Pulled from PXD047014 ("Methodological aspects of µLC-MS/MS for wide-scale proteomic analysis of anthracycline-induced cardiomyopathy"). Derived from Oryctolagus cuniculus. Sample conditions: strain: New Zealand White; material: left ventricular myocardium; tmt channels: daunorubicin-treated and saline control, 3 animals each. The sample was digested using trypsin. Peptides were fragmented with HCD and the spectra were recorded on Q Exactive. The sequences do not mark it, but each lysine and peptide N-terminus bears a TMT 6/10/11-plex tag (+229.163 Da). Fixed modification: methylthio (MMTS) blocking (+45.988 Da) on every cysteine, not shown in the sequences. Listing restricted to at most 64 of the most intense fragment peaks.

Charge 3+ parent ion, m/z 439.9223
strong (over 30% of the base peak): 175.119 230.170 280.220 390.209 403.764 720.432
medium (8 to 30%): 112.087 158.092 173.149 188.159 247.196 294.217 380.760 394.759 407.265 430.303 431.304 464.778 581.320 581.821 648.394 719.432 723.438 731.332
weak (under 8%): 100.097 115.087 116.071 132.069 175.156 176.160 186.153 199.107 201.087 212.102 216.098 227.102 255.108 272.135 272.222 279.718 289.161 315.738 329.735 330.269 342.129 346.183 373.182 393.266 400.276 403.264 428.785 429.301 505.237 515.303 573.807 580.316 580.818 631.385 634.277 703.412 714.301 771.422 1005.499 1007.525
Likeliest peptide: KPEDTNR 0.99
PTMs: only the fixed ones | Formula: C50[13C]8H98N14[15N]2O18 | Mass error: -0.3 ppm | Matched intensity: 44% | Cleavages seen: 6 of 6 | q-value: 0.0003 | From protein: Scaffold protein ILK (ILK, A0A5F9DJG1) | Residues: 364-370 | Protein's organism: Oryctolagus cuniculus | Observed mass: 1316.745 Da
Annotated peaks: 175.119 [y1]; 289.161 [y2]; 390.209 [y3]; 505.237 [y4]; 634.277 [y5]; 731.332 [y6]; 294.217 [b1++]; 407.265 [b3++]; 464.778 [b4++]; 515.303 [b5++]; 158.092 [y1-NH3]; 272.135 [y2-NH3]; 373.182 [y3-NH3]; 714.301 [y6-NH3]; 342.129 [internal-PED]; 112.087 [Imm-R-NH3]; 230.170 [whole tag]